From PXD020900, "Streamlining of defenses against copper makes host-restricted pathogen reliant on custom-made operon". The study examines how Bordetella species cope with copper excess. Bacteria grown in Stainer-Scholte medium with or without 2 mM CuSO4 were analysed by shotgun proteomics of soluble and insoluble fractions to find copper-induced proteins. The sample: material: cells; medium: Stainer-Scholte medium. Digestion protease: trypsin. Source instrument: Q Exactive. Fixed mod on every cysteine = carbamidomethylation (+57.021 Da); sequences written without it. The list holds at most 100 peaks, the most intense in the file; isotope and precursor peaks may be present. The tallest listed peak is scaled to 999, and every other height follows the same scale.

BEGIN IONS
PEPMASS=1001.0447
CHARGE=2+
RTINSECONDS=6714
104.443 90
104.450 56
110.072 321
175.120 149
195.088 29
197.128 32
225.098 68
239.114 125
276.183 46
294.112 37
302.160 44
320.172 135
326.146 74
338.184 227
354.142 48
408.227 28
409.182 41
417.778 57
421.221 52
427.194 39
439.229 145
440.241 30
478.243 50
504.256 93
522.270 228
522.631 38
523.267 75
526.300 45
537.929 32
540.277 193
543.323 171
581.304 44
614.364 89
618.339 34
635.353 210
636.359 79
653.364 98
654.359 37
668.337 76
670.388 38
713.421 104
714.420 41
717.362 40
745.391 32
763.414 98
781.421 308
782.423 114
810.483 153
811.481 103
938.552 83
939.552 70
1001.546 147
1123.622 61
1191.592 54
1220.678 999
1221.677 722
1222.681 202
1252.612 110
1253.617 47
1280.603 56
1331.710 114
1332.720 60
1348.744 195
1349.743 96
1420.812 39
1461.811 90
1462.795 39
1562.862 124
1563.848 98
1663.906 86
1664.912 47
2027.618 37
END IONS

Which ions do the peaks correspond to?
175.120 = y1; 543.323 = y5; 614.364 = y6; 713.421 = y7; 810.483 = y8; 938.552 = y10; 1123.622 = y12; 1220.678 = y13; 1348.744 = y14; 1461.811 = y15; 1562.862 = y16; 1663.906 = y17; 338.184 = b3; 439.229 = b4; 540.277 = b5; 653.364 = b6; 781.421 = b7; 1191.592 = b12; 526.300 = y5-NH3; 1331.710 = y14-NH3; 320.172 = b3-H2O; 421.221 = b4-H2O; 522.270 = b5-H2O; 635.353 = b6-H2O; 763.414 = b7-H2O; 523.267 = b10-H2O(2+); 197.128 = int(PV); 225.098 = int(SH); 239.114 = int(HT); 326.146 = int(SHT); 427.194 = int(SHTT); 110.072 = imm(H); 636.359 = b6-H2O M+1; 714.420 = y7 M+1; 782.423 = b7 M+1; 811.481 = y8 M+1; 939.552 = y10 M+1; 1221.677 = y13 M+1; 1222.681 = y13 M+2; 1332.720 = y14-NH3 M+1; 1349.743 = y14 M+1; 1664.912 = y17 M+1

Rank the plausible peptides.
ISHTTLQPGQGAPVAPSAIR, probability 99%

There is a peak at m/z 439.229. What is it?
The identity of the m/z 439.229 peak is b4: the first 4 residues (ISHT), charge 1+.